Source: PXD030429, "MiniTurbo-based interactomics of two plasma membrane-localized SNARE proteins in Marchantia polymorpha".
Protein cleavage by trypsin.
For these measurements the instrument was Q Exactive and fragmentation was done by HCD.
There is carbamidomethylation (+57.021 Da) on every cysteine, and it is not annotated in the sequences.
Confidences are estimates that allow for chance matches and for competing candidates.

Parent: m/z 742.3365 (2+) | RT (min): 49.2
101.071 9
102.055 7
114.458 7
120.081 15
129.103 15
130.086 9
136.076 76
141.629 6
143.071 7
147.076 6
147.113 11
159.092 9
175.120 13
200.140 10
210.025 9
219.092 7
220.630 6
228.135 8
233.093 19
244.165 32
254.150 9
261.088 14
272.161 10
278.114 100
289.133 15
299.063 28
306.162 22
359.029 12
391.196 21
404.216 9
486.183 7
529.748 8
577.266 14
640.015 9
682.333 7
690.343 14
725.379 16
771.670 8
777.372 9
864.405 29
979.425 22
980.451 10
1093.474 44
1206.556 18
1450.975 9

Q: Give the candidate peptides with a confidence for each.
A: YNINDSSLADSER, probability 0.99

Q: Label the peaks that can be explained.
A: y1 at 175.120, y5 at 577.266, y6 at 690.343, y7 at 777.372, y8 at 864.405, y9 at 979.425, y11 at 1206.556, b2 at 278.114, b3 at 391.196, b10 at 1093.474, b2-NH3 at 261.088, int. NI-CO at 200.140, int. NI at 228.135, int. SLA-H2O at 254.150, int. SLA at 272.161, E immonium at 102.055, Y immonium at 136.076

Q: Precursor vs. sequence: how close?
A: With a calculated m/z of 742.3366, the error comes to -0.1 ppm.

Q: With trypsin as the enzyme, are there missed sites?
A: There are none.